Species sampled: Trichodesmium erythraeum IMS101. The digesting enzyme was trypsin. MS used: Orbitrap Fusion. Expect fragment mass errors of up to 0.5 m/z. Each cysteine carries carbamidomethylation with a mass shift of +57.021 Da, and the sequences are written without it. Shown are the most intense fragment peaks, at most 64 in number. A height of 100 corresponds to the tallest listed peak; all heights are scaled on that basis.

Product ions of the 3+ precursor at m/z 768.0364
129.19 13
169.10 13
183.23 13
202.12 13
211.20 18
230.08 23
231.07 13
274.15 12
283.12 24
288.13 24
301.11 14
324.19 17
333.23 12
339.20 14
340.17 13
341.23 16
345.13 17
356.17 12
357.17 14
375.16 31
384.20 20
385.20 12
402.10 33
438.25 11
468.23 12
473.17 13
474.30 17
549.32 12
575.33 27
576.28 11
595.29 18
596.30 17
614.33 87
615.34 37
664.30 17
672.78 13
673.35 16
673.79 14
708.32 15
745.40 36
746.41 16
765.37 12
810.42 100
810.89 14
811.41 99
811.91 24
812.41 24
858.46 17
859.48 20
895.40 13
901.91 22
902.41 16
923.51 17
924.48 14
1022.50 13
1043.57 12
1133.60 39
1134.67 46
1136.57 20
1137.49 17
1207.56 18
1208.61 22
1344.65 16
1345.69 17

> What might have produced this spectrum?
NDDGVSADLAHADYIGLTVGGNK
Certainty: 99%
Other possibilities: none

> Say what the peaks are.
{"375.16": "y4", "474.30": "y5", "575.33": "y6", "288.13": "y6(2+)", "745.40": "y8", "858.46": "y9", "1136.57": "y11", "1207.56": "y12", "1344.65": "y13", "673.35": "y13(2+)", "708.32": "y14(2+)", "765.37": "y15(2+)", "901.91": "y18(2+)", "230.08": "b2", "345.13": "b3", "402.10": "b4", "301.11": "y3-NH3", "357.17": "y4-H2O", "576.28": "y6 M+1", "746.41": "y8 M+1", "1137.49": "y11 M+1"}

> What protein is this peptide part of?
Uncharacterized protein (Tery_4163, Q10X55), residues 109 to 131.